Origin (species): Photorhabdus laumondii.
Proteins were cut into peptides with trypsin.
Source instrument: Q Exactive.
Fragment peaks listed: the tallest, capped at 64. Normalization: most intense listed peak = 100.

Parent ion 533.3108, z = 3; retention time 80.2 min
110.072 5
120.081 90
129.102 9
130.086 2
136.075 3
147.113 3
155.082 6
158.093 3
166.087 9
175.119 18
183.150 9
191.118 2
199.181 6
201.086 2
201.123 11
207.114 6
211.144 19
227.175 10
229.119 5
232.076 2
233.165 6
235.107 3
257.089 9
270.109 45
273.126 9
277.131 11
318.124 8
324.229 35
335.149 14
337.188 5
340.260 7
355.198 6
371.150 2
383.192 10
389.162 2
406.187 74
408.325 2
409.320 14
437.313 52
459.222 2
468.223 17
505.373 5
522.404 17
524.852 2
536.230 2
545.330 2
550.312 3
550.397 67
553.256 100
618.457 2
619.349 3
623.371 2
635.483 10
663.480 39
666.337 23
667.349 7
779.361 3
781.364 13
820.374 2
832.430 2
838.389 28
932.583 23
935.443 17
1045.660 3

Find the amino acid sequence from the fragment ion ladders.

The neutral mass is 1596.911 Da for the 3+ precursor at m/z 533.3108.

Starting from water plus a proton (19.018), the y series reads from the C-terminus:
y1 175.119: +156.101 = R
y2 335.149: +160.030 = C(+57.02)
y3 406.187: +71.038 = A
y4 553.256: +147.069 = F
y5 666.337: +113.081 = L/I
y6 781.364: +115.027 = D
y7 838.389: +57.025 = G
y8 935.443: +97.054 = P
From the last y ion up to MH+: 662.47 = unidentified residues

b series read N-terminus first; origin at a proton (1.007):
b2 211.144: +210.137 = maybe L/I + P; order not shown
b3 324.229: +113.085 = L/I
b4 437.313: +113.084 = L/I
b5 550.397: +113.084 = L/I
b6 663.480: +113.083 = L/I
b ion 932.583: +269.103 = unidentified residues
b ion 1045.660: +113.077 = L/I

So far the sequence reads [gap 210.137]LLLLPGDLFAC[Carbamidomethyl]R, with masses in place of the unread parts. Each L may be isoleucine.

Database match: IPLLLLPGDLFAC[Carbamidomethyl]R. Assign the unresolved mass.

210.137 Da is IP, whose residues add up to 210.137.
Its calculated mass is 1596.906 Da, and the precursor gives 1596.911.

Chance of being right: 99%
Assignments:
175.119 y1
335.149 y2
406.187 y3
553.256 y4
277.131 y4++
666.337 y5
781.364 y6
838.389 y7
935.443 y8
468.223 y8++
211.144 b2
324.229 b3
437.313 b4
550.397 b5
663.480 b6
932.583 b9
1045.660 b10
158.093 y1-NH3
318.124 y2-NH3
389.162 y3-NH3
536.230 y4-NH3
820.374 y7-H2O
459.222 y8-H2O++
183.150 a2
409.320 a4
522.404 a5
635.483 a6
155.082 int. PG
199.181 int. LL-CO
201.123 int. DL-CO
227.175 int. LL
229.119 int. DL
232.076 int. AC[Carbamidomethyl]
270.109 int. PGD
340.260 int. LLL
383.192 int. LPGD
120.081 immonium F
667.349 y5 iso1